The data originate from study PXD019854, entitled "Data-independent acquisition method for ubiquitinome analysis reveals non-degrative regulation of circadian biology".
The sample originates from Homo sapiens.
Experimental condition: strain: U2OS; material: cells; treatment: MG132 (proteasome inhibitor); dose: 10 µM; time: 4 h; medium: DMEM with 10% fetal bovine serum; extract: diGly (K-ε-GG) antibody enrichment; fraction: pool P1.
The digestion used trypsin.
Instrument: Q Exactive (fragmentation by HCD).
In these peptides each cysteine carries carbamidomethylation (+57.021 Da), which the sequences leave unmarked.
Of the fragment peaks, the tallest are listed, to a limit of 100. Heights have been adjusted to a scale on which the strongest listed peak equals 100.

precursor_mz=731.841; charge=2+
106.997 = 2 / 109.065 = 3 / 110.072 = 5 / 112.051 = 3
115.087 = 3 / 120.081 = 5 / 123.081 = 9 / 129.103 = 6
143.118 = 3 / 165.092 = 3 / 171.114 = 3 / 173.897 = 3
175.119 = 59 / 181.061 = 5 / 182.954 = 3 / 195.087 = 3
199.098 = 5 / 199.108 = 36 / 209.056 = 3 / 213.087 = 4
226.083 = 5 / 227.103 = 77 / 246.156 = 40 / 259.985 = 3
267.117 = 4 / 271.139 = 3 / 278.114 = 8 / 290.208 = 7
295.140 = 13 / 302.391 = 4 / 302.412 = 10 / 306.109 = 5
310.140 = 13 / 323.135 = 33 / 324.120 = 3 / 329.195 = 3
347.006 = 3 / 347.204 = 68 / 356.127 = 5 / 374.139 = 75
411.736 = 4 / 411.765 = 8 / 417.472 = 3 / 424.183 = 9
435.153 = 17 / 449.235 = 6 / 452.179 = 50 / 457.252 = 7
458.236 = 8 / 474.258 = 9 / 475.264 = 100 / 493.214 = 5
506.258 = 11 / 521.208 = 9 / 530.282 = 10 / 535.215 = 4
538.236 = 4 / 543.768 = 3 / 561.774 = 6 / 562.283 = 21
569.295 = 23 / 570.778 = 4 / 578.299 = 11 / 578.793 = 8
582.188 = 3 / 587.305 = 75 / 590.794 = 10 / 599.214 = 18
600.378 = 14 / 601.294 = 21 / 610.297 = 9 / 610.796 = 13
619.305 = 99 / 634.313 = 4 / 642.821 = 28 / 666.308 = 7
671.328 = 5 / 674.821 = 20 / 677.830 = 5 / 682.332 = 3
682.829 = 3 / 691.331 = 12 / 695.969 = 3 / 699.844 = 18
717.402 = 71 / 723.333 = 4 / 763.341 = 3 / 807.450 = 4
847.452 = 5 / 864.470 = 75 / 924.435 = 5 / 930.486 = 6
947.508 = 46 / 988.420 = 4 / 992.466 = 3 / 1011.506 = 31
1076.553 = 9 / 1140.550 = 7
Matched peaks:
imm(F) 120.081
y1+ 175.119
int. PE-CO 199.108
b2-NH3+ 209.056
b2+ 226.083
int. PE 227.103
y2+ 246.156
a3+ 295.140
b3-NH3+ 306.109
b3+ 323.135
y3-H2O+ 329.195
y3+ 347.204
int. PEM[+15.9949]-H2O 356.127
int. PEM[+15.9949] 374.139
a4+ 424.183
b4-NH3+ 435.153
b4+ 452.179
y4-H2O+ 457.252
y4-NH3+ 458.236
y7-CH4SO++ 474.258
y4+ 475.264
y7++ 506.258
int. PEM[+15.9949]F 521.208
b5-CH4SO+ 535.215
y8-H2O++ 561.774
y8++ 570.778
b5-NH3+ 582.188
y9-CH4SO++ 587.305
b5+ 599.214
y9-H2O++ 610.297
y9-NH3++ 610.796
y9++ 619.305
parent-CH4SO++ 699.844
y5+ 717.402
parent-NH3++ 723.333
int. PEM[+15.9949]FK[+114.0429] 763.341
y6+ 864.470
y7-CH4SO+ 947.508
b7+ 988.420
y7+ 1011.506
y8-CH4SO+ 1076.553
y8+ 1140.550
Best hit: [-17.0265]-QNPEM[+15.9949]FK[+114.0429]QTAR (0.99)
Modified residues: cyclisation to pyroglutamate on the N-terminus, oxidation on M5 and a diglycine remnant of ubiquitin on K7; Share of listed intensity explained: 75%; Bond coverage: 9 of 10; Measured neutral mass: 1461.667 Da; Residues the ladder does not order: Q1-N2